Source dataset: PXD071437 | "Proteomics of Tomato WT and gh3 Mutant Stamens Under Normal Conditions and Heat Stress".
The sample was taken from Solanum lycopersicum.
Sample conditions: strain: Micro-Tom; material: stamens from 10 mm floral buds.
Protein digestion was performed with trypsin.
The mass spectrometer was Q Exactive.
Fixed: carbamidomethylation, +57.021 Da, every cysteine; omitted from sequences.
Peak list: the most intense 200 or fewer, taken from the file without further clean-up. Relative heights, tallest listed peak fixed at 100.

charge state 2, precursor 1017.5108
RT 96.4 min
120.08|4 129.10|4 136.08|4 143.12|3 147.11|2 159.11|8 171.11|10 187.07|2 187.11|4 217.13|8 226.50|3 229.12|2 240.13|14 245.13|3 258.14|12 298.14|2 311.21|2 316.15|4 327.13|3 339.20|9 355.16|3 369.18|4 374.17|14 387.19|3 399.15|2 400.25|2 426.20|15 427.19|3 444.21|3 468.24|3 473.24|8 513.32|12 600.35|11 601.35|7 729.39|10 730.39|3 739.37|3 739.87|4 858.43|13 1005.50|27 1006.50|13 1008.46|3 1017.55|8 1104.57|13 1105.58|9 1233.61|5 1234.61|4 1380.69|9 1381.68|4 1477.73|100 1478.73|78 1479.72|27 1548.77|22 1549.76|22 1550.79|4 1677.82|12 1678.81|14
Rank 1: GISVEAPFEVFEESPQLR (confidence 99%)
Modifications: none
Molecular formula: C92H140N22O30
Error: -1.7 ppm
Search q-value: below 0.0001
Measured neutral mass: 2033.007 Da
Stretches of unproven order: G1-I2, P15-R18
Marked peaks: 120.08 immonium F, 143.12 a2, 159.11 internal SV-CO, 171.11 b2, 187.11 internal SV, 217.13 internal PF-CO, 229.12 internal VE, 240.13 b3-H2O, 245.13 internal PF, 258.14 b3, 298.14 internal EAP, 316.15 internal SVE, 339.20 b4-H2O, 374.17 internal PFE, 387.19 internal SVEA, 468.24 b5-H2O, 473.24 internal PFEV, 513.32 y4, 600.35 y5, 601.35 y5 M+1, 729.39 y6, 730.39 y6 M+1, 739.37 y12++, 739.87 y12++ M+1, 858.43 y7, 1005.50 y8, 1006.50 y8 M+1, 1104.57 y9, 1233.61 y10, 1234.61 y10 M+1, 1380.69 y11, 1477.73 y12, 1478.73 y12 M+1, 1479.72 y12 M+2, 1548.77 y13, 1549.76 y13 M+1, 1677.82 y14, 1678.81 y14 M+1